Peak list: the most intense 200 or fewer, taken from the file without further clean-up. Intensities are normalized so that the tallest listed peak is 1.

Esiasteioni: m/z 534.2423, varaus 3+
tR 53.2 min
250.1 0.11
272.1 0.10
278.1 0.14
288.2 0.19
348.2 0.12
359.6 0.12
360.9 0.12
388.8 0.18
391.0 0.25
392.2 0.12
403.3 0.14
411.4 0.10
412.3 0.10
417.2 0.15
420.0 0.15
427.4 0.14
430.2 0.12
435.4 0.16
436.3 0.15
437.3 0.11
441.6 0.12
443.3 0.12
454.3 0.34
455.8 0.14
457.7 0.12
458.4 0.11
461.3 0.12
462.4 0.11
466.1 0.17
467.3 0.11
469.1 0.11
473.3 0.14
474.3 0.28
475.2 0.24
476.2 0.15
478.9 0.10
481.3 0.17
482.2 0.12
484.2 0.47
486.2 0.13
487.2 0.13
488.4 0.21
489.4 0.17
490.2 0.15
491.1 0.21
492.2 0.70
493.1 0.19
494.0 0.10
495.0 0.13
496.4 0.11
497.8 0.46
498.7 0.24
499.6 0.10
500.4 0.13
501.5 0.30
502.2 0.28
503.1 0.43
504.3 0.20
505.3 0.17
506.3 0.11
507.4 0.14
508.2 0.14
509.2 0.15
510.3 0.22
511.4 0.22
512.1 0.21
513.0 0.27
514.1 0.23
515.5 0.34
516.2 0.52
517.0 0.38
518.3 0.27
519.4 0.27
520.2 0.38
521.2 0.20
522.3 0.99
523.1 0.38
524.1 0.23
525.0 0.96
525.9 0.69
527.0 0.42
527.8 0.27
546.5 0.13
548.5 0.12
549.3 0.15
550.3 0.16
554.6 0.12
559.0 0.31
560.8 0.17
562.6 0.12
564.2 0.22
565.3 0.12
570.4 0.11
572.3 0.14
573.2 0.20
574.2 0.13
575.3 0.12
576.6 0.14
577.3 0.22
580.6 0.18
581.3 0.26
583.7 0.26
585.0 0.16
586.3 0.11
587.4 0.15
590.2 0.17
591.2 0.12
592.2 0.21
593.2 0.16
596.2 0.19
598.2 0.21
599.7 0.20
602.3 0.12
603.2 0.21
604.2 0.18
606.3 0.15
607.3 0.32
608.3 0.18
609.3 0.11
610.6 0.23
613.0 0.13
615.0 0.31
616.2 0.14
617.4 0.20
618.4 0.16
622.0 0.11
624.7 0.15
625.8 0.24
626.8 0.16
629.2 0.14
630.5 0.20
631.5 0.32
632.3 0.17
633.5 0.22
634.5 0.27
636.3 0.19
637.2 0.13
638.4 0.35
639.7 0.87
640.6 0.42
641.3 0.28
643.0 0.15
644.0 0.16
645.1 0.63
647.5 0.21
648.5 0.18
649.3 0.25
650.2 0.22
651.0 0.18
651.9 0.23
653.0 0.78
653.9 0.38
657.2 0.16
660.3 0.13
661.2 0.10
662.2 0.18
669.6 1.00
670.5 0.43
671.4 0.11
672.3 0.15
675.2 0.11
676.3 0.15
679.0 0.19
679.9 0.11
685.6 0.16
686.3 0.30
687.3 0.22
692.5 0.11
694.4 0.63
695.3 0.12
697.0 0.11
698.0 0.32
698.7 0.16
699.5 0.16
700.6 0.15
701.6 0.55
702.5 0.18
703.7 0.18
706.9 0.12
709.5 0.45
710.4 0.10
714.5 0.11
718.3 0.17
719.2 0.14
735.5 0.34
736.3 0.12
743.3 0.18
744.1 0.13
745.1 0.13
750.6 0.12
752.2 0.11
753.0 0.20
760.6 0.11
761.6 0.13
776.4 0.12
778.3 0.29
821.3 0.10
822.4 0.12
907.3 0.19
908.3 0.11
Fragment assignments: 278.1 b2, 288.2 y2, 454.3 b7 2+, 492.2 y4, 493.1 y4 isotope, 497.8 b8 2+, 520.2 b4, 607.3 y5, 649.3 b5, 694.4 y6, 695.3 y6 isotope, 778.3 b6, 907.3 b7, 908.3 b7 isotope
What it could be:
1) NYLEEEESDGFLR, probability 99%
PTMs: none
Mass error: -0.1 ppm
Intensity explained: 10%
Organism: Mus musculus
Neutral mass: 1599.705 Da
Order taken from the database: N1-Y2, L3-E4, G10-F11, L12-R13

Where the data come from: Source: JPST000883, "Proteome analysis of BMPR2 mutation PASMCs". The sample is from Mus musculus. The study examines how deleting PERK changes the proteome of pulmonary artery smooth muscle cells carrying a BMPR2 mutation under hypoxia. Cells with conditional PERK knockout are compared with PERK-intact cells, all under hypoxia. Sample details: material: pulmonary artery smooth muscle cells; genotype: BMPR2 mutant, PERK conditional knockout; treatment: hypoxia. Proteins were subjected to digestion with trypsin. Data acquired on Orbitrap Fusion ETD. Expect fragment mass errors of up to 0.5 m/z.